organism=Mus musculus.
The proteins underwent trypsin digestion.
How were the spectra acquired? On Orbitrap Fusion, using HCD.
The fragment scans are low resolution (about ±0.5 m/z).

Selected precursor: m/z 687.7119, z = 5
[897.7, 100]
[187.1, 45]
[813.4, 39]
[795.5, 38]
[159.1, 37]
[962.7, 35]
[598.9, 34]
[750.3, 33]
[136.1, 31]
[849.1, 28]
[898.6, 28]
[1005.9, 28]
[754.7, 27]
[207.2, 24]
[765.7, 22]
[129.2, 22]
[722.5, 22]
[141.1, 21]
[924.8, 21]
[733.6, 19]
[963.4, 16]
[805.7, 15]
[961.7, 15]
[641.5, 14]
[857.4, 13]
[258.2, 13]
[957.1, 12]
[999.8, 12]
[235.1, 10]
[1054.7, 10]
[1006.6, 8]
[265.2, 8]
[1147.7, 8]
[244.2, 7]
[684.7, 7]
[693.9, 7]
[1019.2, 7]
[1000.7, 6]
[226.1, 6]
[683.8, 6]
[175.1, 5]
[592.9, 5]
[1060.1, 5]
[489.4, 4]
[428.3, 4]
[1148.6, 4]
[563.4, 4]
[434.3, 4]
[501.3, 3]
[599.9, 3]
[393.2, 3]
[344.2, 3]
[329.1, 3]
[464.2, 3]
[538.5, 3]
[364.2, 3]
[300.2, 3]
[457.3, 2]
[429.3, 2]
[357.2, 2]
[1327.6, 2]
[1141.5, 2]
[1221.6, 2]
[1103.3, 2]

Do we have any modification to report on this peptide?
No modification to report.

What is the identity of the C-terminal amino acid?
Residue: arginine (R).

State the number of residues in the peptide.
30 amino acid residues.

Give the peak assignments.
175.1 [y1 +R], 434.3 [y4 +AST], 563.4 [y5 +E], 733.6 [y12^2], 805.7 [y14^2 +GS], 849.1 [y15^2 +S], 897.7 [y16^2 +P], 598.9 [y16^3], 961.7 [y17^2 +K], 1054.7 [y19^2 +AD], 1147.7 [y20^2 +W], 765.7 [y20^3], 857.4 [y22^3 +FK], 924.8 [y24^3 +SD], 962.7 [y25^3 +N], 1005.9 [y26^3 +E], 1060.1 [y27^3 +Y], 187.1 [b2 +GE], 258.2 [b3 +A], 1141.5 [b10], 1327.6 [b11 +W], 393.2 [a4], 641.5 [y10^2 or y17^3], 136.1 [immonium Y], 159.1 [immonium W]

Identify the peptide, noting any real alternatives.
GEAYENSDFKWADKPSGSPSFWNRDEASTR
Confidence in the match: secure, 99%

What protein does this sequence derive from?
G-protein coupled receptor-associated sorting protein 1 (Gprasp1, Q5U4C1), residues 181 to 210.

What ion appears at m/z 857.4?
Ion y22^3 is the peak at m/z 857.4: the last 22 residues (FKWADKPSGSPSFWNRDEASTR), charge 3+.

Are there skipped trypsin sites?
2, after K10 and R24.

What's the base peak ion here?
m/z 897.7 is y16^2: the last 16 residues (PSGSPSFWNRDEASTR), charge 2+.